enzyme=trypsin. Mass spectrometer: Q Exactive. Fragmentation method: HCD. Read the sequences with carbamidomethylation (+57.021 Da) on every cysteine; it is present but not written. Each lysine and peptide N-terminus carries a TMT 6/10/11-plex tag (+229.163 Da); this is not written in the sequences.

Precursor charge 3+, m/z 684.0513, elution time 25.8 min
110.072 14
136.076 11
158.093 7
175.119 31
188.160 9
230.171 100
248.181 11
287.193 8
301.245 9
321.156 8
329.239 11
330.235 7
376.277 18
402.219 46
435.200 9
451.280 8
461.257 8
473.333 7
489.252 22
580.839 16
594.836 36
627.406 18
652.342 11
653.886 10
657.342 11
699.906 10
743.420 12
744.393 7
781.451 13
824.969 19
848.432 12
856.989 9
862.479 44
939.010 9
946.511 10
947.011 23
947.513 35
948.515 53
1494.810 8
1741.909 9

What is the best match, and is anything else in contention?
GDSPASSKPISINYR
ID confidence: 99%

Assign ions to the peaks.
y1 (175.119) | y5 (652.342) | y7 (862.479) | y9++ (653.886) | y12++ (781.451) | y13++ (824.969) | b1 (287.193) | b2 (402.219) | b3 (489.252) | b5 (657.342) | b8++ (594.836) | b10++ (699.906) | b11++ (743.420) | b13++ (856.989) | y1-NH3 (158.093) | y2-NH3 (321.156) | y3-NH3 (435.200) | a3 (461.257) | imm. Y (136.076) | tag ion (230.171)

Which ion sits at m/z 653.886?
That's y9++ at m/z 653.886, in other words the last 9 residues (SKPISINYR), charge 2+.

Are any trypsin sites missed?
Missed sites: 0.

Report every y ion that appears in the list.
y1, y5, y7, y9, y12 and y13.